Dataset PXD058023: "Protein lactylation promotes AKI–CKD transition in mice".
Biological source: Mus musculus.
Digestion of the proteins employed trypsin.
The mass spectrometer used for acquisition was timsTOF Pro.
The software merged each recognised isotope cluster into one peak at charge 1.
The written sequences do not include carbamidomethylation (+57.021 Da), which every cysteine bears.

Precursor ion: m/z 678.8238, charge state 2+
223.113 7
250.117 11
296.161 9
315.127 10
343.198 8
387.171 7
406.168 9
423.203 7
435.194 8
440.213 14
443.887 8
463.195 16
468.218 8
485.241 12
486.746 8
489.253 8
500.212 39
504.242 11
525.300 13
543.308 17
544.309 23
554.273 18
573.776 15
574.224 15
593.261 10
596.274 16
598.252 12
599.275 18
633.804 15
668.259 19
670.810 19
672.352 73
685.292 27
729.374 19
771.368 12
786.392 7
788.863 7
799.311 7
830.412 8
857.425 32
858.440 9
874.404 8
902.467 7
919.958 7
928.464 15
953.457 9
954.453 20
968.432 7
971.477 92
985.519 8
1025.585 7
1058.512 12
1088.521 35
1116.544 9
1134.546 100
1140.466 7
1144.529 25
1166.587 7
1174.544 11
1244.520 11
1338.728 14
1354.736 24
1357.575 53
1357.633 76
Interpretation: LSK[hydroxyisobutyryl]QEGQNYGF
ID confidence: 90%
Other candidates: n/a
Mods: hydroxyisobutyrylation on K3
Theoretical neutral mass: 1355.6357 Da
Precursor mass error: -2.0 ppm
Cleavages seen: 7 of 10
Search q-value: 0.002
Observed mass: 1355.633 Da
Specificity: one end was not made by the enzyme
Ions assigned:
  315.13 int QEG
  343.20 int K[hydroxyisobutyryl]Q
  406.17 int QNY
  500.21 y4+
  525.30 b4-H2O+
  543.31 b4+
  596.27 b10++
  668.26 y6-NH3+
  672.35 b5+
  685.29 y6+
  729.37 b6+
  857.43 b7+
  953.46 b8-H2O+
  954.45 b8-NH3+
  971.48 b8+
  1116.54 b9-H2O+
  1134.55 b9+
  1174.54 b10-NH3+